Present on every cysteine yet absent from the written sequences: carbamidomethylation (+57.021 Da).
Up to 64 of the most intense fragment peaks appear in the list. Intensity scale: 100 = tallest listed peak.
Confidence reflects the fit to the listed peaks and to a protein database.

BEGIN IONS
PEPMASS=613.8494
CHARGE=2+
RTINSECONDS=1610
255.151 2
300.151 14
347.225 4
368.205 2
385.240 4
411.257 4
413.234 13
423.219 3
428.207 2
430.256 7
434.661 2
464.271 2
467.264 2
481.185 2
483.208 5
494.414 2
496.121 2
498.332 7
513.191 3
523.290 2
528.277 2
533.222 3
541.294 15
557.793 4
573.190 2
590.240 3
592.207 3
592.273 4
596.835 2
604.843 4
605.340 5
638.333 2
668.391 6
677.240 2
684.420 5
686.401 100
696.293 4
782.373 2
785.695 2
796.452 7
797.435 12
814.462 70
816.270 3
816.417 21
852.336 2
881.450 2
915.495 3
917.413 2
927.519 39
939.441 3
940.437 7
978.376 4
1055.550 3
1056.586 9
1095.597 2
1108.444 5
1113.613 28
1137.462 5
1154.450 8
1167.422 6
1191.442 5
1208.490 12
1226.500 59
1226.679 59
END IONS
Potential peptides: {"LGEIQPELTVK": "very strong, 99%"}
Mods: none
Molecular formula: C55H95N13O18
Monoisotopic mass: 1225.6918 Da
Error: -6.2 ppm
Intensity explained: 57%
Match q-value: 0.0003
Order not fixed by the main ion series: E7-L8, T9-K11
Assigned peaks: 300.151 = b3, 347.225 = y3, 385.240 = a4, 413.234 = b4, 428.207 = int GEIQ, 464.271 = y8^2, 523.290 = b5-H2O, 541.294 = b5, 604.843 = p-H2O^2, 605.340 = p-NH3^2, 638.333 = b6, 668.391 = y6-H2O, 686.401 = y6, 796.452 = y7-H2O, 797.435 = y7-NH3, 814.462 = y7, 1056.586 = y9, 1095.597 = y10-H2O, 1113.613 = y10, 1226.679 = p

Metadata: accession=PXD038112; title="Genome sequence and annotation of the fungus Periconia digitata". Origin (species): Periconia digitata. Sample details: strain: Y3 (CNCM I-4278); material: mycelium. Digestion: trypsin. Instrument of acquisition: timsTOF Pro.